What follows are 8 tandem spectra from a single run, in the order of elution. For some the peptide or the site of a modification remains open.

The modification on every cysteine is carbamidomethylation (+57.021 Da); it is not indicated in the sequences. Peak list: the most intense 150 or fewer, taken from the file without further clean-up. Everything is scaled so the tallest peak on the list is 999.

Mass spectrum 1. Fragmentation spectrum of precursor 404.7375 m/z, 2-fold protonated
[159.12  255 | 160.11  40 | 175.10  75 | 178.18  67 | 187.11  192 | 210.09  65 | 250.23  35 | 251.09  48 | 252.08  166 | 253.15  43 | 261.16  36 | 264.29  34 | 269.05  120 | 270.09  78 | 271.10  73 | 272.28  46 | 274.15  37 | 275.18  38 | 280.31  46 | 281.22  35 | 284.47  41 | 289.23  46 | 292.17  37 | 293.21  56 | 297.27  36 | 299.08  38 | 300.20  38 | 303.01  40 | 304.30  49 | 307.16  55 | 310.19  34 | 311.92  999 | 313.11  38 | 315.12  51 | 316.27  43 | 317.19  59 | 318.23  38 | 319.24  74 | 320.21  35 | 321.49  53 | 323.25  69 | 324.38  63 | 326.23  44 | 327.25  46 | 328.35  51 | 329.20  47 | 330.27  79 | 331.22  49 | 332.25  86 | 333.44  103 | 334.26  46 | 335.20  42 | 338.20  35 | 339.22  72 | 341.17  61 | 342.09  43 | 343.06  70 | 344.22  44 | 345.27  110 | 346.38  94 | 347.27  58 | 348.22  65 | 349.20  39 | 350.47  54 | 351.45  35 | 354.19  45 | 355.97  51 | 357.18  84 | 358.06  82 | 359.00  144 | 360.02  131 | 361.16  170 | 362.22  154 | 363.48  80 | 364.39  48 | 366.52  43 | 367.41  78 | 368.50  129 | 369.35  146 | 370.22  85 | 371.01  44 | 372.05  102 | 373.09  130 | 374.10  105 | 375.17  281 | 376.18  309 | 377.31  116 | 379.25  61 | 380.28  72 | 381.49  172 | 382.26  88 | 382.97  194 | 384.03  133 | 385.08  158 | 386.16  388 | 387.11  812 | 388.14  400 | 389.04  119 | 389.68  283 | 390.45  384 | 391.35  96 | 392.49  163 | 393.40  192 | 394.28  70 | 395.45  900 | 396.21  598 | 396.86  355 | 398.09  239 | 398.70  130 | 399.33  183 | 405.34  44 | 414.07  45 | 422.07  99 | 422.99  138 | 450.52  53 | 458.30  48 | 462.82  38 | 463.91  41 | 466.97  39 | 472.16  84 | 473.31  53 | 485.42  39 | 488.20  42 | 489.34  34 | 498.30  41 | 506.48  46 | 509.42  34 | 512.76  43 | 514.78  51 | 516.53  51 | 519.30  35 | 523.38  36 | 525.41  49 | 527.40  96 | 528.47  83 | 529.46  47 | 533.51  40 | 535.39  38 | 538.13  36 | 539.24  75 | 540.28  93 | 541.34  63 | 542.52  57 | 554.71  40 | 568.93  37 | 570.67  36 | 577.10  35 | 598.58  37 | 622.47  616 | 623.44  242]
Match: unknown

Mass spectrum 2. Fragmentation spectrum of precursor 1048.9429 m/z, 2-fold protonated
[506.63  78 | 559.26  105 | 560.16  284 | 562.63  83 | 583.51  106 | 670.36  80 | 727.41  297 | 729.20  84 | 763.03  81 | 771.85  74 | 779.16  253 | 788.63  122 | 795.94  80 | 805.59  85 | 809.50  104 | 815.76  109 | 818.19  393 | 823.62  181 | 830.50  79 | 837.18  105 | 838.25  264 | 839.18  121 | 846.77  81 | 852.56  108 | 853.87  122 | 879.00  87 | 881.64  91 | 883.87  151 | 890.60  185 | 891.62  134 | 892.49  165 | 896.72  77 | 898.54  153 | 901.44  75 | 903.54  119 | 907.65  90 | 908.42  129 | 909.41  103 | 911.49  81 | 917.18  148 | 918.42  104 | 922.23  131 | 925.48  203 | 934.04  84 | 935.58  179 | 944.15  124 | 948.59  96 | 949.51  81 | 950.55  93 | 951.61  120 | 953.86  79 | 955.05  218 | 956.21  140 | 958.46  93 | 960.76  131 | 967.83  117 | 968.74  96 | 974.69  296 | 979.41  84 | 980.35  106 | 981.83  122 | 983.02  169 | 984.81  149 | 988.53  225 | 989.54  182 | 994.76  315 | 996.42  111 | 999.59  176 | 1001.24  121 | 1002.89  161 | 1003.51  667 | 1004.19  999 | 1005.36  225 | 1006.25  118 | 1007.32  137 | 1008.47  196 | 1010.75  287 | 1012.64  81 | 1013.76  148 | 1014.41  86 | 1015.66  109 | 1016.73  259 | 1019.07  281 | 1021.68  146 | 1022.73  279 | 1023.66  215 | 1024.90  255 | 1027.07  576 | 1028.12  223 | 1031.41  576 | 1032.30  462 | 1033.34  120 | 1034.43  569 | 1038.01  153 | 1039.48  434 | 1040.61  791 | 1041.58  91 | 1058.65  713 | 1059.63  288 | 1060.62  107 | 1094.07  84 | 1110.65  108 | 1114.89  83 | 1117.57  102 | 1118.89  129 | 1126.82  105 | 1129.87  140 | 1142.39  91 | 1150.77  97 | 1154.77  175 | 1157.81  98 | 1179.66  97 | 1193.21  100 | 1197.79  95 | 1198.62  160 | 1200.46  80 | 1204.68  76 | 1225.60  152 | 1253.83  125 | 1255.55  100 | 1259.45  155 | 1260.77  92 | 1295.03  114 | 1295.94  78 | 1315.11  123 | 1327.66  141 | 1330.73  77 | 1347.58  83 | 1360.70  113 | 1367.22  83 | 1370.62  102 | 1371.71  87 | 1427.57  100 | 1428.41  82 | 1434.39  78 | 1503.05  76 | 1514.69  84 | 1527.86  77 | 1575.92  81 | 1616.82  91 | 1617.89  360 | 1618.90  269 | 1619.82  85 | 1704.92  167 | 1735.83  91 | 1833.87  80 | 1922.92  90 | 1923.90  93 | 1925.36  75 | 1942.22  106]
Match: SCQSPCYRPAYGSTFCR
Probability correct: 0.99
Elemental formula: C87H129N27O28S3
Error: +2.4 ppm
Share of listed intensity explained: 14%
Stretches of unproven order: S1-S4, C6-R8, P9-A10, T14-C16
Assigned peaks: 1058.65 y9, 1039.48 b8, 818.19 y13++, 727.41 y6, 1059.63 y9 isotope, 560.16 b5, 890.60 y7, 891.62 y7 isotope, 583.51 y4, 1370.62 b11, 1427.57 b12, 1923.90 b16 isotope, 1922.92 b16, 1371.71 b11 isotope, 1514.69 b13, 1428.41 b12 isotope, 670.36 y5

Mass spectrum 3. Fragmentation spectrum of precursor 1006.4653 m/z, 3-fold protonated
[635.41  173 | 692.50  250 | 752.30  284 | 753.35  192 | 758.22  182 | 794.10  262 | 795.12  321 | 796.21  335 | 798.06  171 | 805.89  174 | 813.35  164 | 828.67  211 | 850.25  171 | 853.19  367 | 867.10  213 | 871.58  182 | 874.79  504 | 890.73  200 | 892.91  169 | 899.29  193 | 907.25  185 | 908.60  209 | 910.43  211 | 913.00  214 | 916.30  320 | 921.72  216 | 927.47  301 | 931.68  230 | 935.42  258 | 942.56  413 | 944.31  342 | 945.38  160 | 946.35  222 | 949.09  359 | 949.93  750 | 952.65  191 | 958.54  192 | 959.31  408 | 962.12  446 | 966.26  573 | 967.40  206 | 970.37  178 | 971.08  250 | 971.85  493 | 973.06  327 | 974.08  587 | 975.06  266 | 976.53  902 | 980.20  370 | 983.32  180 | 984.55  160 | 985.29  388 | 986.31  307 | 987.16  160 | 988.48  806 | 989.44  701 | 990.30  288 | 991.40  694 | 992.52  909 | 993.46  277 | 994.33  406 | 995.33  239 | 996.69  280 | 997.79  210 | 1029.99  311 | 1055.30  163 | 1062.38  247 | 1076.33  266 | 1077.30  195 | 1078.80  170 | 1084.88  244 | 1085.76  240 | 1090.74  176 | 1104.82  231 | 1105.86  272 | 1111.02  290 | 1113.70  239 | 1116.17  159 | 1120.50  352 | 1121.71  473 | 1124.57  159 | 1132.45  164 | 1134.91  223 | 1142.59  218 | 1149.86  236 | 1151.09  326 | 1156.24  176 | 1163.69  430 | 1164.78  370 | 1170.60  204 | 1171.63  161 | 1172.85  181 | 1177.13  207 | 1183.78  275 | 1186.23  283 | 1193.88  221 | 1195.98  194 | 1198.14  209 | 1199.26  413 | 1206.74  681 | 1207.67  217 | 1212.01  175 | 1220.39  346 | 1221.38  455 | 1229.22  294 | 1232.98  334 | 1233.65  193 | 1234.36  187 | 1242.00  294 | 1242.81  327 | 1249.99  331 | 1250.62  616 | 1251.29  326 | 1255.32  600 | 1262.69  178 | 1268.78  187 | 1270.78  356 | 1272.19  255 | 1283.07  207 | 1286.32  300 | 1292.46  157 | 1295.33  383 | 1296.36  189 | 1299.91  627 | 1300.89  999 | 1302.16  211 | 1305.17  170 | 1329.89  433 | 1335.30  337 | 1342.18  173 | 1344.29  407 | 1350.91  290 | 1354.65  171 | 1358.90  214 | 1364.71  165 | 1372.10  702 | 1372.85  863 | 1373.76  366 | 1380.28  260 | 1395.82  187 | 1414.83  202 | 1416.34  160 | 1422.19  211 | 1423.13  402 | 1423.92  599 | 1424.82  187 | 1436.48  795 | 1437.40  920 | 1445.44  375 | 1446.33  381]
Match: TASCVSLLCRPVCSRPACYSLCSGQK
Probability correct: 0.99
Elemental formula: C122H205N39O40S5
Error: -2.3 ppm
Share of listed intensity explained: 14%
Stretches of unproven order: T1-A2, S3-V5, L7-C9, P11-R15, P16-A17, Y19-S20, C22-G24
Assigned peaks: 992.52 b9, 1436.48 b25++, 1372.10 b24++, 1206.74 y20++, 1299.91 y22++ or b22++, 874.79 b15++, 1163.69 b20++, 942.56 y8, 1423.13 y24++, 1220.39 b21++, 1249.99 y21++, 993.46 b9 isotope, 935.42 y16++, 958.54 b17++

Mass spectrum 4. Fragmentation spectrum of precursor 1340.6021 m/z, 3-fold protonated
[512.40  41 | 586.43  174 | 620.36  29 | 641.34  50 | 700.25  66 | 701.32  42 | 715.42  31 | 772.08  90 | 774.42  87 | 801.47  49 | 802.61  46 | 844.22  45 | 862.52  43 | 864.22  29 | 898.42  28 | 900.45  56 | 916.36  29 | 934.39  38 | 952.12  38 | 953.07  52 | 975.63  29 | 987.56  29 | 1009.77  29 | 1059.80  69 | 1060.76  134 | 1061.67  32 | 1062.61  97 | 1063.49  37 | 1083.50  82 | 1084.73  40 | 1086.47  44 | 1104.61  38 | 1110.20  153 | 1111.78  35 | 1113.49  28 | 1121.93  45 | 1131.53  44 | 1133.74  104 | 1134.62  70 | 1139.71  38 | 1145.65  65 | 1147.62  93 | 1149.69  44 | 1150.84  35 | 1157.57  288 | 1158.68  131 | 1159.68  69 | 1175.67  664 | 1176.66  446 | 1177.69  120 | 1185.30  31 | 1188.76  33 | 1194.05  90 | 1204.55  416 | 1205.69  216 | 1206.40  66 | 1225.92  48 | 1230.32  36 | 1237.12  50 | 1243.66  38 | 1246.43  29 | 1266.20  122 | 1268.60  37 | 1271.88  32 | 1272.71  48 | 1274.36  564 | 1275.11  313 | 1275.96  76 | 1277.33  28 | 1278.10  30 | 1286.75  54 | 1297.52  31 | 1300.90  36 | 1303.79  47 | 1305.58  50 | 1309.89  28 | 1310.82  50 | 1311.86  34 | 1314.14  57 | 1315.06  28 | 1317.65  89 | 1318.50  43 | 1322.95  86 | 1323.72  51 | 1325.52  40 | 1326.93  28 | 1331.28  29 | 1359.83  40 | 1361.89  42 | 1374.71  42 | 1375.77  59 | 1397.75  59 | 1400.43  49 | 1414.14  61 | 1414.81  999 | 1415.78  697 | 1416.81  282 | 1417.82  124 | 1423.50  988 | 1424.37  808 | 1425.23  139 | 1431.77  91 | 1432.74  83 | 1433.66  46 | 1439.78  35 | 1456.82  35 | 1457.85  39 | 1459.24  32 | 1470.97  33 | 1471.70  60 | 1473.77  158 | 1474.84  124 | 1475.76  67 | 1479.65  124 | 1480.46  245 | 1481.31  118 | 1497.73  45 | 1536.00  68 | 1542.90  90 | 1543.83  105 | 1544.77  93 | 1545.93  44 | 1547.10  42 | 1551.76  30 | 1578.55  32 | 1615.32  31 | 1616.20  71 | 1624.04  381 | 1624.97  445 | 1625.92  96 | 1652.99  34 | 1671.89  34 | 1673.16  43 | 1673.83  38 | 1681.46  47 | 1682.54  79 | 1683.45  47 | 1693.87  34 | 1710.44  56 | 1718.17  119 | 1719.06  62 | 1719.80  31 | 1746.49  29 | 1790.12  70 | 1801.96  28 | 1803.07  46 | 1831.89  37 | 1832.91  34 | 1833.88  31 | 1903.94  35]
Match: SLLESEDCKLPSNPCATTNACEKPIGSCVTNPCGPR
Probability correct: 0.99
Elemental formula: C162H267N49O60S5
Error: -2.7 ppm
Share of listed intensity explained: 52%
Stretches of unproven order: S1-E6, P14-A16, T17-A20, T30-N31, P32-R36
Assigned peaks: 1414.81 y13, 1423.50 y26++, 1415.78 y13 isotope, 1175.67 b10, 1274.36 y23++, 1176.66 b10 isotope, 1204.55 y11, 1624.04 y29++, 1157.57 b10-H2O, 1205.69 y11 isotope, 586.43 y5, 1473.77 b13, 1110.20 y20++, 1060.76 y9, 1479.65 y27++, 1474.84 b13 isotope, 1718.17 b31++, 1543.83 y28++, 1062.61 b9, 1147.62 y10, 772.08 y14++, 1542.90 y14, 1317.65 y12, 774.42 b7, 1397.75 y13-NH3, 900.45 y8, 801.47 y7, 1272.71 b11, 1681.46 y30++, 1318.50 y12 isotope, 1374.71 y25++, 512.40 b5-H2O, 1359.83 b12, 1457.85 b13-NH3 isotope, 1831.89 y16, 1063.49 b9 isotope, 1456.82 b13-NH3, 1671.89 y15, 1832.91 y16 isotope, 1061.67 y9 isotope, 1331.28 y24++, 1801.96 b16

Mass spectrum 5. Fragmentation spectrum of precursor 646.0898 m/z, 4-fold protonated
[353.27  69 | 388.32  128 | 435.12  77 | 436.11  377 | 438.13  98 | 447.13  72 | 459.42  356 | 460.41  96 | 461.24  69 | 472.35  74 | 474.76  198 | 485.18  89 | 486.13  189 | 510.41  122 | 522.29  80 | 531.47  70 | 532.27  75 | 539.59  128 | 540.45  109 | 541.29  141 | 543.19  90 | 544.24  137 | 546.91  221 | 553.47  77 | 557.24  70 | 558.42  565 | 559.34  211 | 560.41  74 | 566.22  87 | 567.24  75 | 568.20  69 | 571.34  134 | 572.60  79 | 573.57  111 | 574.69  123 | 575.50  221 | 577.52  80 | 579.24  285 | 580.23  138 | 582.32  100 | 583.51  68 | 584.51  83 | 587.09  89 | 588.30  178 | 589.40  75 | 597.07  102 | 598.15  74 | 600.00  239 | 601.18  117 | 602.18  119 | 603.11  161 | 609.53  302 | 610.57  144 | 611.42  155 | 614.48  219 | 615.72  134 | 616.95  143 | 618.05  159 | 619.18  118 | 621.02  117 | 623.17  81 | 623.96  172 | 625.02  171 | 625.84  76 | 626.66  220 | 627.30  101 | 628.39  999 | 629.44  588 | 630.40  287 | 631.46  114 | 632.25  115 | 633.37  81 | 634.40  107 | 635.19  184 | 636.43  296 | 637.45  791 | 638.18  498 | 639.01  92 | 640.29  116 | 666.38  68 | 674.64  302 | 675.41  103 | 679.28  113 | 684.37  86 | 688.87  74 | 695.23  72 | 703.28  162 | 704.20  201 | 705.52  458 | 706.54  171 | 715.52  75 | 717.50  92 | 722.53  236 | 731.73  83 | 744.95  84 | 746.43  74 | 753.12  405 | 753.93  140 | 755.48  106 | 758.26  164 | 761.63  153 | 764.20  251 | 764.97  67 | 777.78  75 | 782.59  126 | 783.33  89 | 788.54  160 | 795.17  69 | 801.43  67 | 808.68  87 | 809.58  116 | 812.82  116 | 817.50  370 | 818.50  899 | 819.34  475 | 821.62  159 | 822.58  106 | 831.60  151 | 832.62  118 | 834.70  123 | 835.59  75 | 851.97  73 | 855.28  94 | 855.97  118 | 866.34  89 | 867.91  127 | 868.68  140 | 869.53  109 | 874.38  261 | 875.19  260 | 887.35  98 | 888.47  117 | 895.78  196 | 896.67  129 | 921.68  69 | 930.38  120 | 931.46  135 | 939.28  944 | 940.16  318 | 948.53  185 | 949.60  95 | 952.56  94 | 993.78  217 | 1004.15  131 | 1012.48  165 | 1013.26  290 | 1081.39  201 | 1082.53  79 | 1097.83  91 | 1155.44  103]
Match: KYEEELSLRPCVENEFVALKK
Probability correct: 0.99
Elemental formula: C115H185N29O36S
Error: +1.7 ppm
Share of listed intensity explained: 24%
Stretches of unproven order: Y2-E3, L8-R9, P10-V12, L19-K21
Assigned peaks: 939.28 b15++, 818.50 y20+++, 558.42 y5, 705.52 y6, 753.12 b12++, 817.50 b13++, 459.42 y4, 559.34 y5 isotope, 1081.39 y18++, 895.78 y15++, 948.53 y8, 706.54 y6 isotope, 1012.48 b16++, 388.32 y3, 834.70 y7, 679.28 b5, 460.41 y4 isotope, 949.60 y8 isotope, 717.50 y12++, 1097.83 b18++, 835.59 y7 isotope, 532.27 b4-H2O, 851.97 y14++, 353.27 y6++

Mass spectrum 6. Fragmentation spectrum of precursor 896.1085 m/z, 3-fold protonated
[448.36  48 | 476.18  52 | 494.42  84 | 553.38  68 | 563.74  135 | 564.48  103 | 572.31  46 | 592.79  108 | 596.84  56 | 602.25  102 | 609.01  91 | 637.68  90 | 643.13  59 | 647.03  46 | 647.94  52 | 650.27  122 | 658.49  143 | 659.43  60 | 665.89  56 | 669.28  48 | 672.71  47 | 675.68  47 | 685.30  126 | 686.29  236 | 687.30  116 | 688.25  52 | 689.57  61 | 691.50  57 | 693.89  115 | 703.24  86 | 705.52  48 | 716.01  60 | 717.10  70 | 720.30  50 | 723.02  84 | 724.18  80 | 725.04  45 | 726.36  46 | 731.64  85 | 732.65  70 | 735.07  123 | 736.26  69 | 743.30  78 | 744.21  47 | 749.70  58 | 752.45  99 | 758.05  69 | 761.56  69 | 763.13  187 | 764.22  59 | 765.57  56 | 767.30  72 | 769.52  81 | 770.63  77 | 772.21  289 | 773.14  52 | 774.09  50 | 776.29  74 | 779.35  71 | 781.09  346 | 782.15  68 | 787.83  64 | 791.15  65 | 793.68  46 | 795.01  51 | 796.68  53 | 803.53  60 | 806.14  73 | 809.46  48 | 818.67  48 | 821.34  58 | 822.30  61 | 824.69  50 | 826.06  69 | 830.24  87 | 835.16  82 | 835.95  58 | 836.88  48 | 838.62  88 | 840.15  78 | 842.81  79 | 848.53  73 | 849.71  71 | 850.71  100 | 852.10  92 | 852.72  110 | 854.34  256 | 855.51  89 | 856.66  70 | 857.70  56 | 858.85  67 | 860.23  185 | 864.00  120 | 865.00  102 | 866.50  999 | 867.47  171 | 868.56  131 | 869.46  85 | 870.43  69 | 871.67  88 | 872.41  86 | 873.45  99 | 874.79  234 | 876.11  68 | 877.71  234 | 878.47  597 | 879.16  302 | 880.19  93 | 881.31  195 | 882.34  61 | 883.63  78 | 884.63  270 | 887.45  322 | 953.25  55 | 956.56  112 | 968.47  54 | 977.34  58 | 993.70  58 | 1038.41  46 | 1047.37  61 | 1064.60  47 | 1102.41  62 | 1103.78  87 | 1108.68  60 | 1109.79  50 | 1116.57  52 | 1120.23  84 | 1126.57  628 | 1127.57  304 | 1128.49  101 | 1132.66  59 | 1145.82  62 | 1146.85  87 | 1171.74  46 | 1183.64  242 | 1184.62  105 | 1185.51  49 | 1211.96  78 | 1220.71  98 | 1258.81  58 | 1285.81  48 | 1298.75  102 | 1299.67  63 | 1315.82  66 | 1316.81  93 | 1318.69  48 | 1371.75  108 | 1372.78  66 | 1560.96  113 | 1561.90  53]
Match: GLGSNERLEFIVSTGPYPSESAM[+15.9949]TK
Probability correct: 0.85
Elemental formula: C116H184N30O41S
Error: +3.0 ppm
Share of listed intensity explained: 27%
Stretches of unproven order: G1-E9, S13-T14, P16-Y17, S19-E20, S21-A22, M23-K25
Assigned peaks: 866.50 y8, 1126.57 y10, 781.09 b15++, 1127.57 y10 isotope, 772.21 b15-H2O++, 1183.64 y11, 867.47 y8 isotope, 658.49 b12++, 1560.96 b15, 956.56 b9, 1371.75 y13, 1184.62 y11 isotope, 752.45 b14++ or y7-NH3, 609.01 b11++, 1146.85 b22++, 1103.78 b10, 769.52 y7, 553.38 y5, 1315.82 b12, 1372.78 y13 isotope, 1561.90 b15 isotope

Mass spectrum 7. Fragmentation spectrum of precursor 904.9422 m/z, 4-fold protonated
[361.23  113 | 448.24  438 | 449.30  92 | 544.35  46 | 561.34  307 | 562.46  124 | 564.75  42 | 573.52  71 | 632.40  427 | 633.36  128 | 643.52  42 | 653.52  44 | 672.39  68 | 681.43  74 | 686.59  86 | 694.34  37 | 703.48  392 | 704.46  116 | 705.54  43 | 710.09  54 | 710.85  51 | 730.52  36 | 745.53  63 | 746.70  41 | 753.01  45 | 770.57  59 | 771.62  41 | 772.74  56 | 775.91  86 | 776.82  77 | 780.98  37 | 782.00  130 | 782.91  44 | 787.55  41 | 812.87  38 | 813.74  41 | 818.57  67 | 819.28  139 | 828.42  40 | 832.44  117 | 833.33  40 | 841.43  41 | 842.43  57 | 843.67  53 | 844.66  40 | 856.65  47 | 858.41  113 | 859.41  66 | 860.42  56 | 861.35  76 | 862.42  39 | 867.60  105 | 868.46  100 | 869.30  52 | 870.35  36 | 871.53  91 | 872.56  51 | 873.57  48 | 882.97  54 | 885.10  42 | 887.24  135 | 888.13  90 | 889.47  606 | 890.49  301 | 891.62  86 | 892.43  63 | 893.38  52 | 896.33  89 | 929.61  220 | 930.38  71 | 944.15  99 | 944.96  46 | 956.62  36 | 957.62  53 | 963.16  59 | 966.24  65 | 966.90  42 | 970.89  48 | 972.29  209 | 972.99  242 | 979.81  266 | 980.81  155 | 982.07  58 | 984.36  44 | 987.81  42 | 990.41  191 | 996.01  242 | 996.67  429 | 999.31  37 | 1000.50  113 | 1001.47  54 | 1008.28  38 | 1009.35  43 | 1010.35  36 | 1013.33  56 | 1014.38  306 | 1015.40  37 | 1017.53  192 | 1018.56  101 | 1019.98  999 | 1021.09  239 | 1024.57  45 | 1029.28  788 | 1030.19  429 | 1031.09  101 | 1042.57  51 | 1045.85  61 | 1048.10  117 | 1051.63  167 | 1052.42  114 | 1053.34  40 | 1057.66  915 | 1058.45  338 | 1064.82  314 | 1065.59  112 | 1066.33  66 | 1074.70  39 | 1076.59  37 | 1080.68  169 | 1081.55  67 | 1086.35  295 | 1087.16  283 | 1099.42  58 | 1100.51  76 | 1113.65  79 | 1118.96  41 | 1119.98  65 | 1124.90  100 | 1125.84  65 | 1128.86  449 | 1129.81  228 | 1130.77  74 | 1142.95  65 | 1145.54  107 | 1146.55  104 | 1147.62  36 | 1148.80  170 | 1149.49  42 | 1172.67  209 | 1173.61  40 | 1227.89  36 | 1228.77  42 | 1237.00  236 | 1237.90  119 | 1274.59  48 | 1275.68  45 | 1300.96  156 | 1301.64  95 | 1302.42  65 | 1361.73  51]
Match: LTAEVENAKCQNSKLEAAVAQSEQQGEAALSDAR
Probability correct: 0.99
Elemental formula: C147H246N46O58S
Error: -1.0 ppm
Share of listed intensity explained: 43%
Stretches of unproven order: L1-A8, C10-A17, A33-R34
Assigned peaks: 1019.98 b19-H2O++ or b29+++, 1057.66 b30+++, 1029.28 b19++, 889.47 y9, 1128.86 b21++, 448.24 y4, 632.40 y6, 703.48 y7, 1064.82 b20++, 561.34 y5, 890.49 y9 isotope, 979.81 b18++, 1017.53 y10, 1300.96 b24++, 633.36 y6 isotope, 562.46 y5 isotope, 832.44 y8, 704.46 y7 isotope, 361.23 y3, 1000.50 y10-NH3, 1145.54 y11, 1018.56 y10 isotope, 1124.90 b32+++, 944.15 b17++, 449.30 y4 isotope, 1001.47 y10-NH3 isotope, 1361.73 y13, 1274.59 y12, 1275.68 y12 isotope, 828.42 b8, 833.33 y8 isotope, 956.62 b9

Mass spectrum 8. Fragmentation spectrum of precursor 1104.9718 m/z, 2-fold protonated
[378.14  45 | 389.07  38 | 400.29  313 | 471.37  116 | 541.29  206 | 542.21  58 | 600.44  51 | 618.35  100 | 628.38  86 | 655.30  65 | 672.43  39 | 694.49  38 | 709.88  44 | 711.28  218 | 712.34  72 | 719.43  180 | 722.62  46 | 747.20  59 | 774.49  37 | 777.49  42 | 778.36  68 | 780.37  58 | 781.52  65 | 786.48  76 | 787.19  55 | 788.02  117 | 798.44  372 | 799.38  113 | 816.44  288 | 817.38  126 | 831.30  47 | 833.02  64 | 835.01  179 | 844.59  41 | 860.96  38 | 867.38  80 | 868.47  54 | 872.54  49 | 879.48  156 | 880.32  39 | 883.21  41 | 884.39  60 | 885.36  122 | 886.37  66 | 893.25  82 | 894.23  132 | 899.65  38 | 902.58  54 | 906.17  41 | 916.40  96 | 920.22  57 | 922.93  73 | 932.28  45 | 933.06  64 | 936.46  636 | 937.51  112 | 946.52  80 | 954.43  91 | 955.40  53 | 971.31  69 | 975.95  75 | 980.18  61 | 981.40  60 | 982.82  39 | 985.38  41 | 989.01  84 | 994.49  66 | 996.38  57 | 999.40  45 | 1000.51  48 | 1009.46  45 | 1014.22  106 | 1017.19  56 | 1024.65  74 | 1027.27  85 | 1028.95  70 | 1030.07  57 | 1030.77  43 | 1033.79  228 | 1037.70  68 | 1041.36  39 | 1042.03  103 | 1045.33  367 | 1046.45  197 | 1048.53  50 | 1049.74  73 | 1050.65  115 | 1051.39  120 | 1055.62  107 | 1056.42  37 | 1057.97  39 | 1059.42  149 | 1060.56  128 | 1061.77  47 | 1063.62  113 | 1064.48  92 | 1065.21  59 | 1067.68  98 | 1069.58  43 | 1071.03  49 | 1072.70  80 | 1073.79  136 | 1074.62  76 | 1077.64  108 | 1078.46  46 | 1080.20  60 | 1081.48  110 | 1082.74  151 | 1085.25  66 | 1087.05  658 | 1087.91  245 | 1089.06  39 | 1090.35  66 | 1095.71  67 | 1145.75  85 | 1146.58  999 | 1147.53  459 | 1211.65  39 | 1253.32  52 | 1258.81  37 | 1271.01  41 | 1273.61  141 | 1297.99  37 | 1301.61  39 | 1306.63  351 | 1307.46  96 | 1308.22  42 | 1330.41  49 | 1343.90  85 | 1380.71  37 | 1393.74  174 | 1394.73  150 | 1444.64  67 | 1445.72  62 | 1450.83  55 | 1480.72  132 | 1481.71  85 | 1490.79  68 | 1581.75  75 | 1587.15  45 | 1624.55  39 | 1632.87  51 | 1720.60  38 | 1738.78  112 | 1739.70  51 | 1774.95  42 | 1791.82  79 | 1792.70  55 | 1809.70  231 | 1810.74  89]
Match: [+42.0106]-TSFYSTSSCPLGCTM[+15.9949]APGAR
Probability correct: 0.99
Elemental formula: C91H141N25O33S3
Error: +0.2 ppm
Share of listed intensity explained: 50%
Stretches of unproven order: S2-F3, P10-L11, P17-R20
Assigned peaks: 1146.58 y11, 936.46 y9, 1147.53 y11 isotope, 798.44 b7-H2O, 1045.33 b9-H2O, 1306.63 y12, 400.29 y4, 816.44 b7, 1809.70 b16, 1033.79 y19++, 711.28 b6-H2O, 541.29 b4, 1046.45 b9-H2O isotope, 719.43 y7, 835.01 y16++, 1393.74 y13, 879.48 y8, 1394.73 y13 isotope, 1273.61 b11, 1480.72 y14, 817.38 b7 isotope, 885.36 b8-H2O, 471.37 y5, 799.38 b7-H2O isotope, 1738.78 b15, 937.51 y9 isotope, 618.35 y6, 916.40 y17++, 1307.46 y12 isotope, 1810.74 b16 isotope, 628.38 b5, 1481.71 y14 isotope, 1791.82 b16-H2O, 1581.75 y15, 712.34 b6-H2O isotope, 1490.79 b13, 886.37 b8-H2O isotope, 542.21 b4 isotope, 1792.70 b16-H2O isotope, 1739.70 b15 isotope, 378.14 b3, 880.32 y8 isotope

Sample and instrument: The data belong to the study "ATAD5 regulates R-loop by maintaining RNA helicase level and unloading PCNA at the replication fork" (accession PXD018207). In terms of species, the sample is from Homo sapiens. Conditions of this sample: strain: HEK293T; material: nuclear extract; extract: Strep-Tactin pull-down. The protease here was trypsin. Instrument and fragmentation method: Orbitrap Fusion Lumos, CID. The fragment scans are low resolution (about ±0.5 m/z).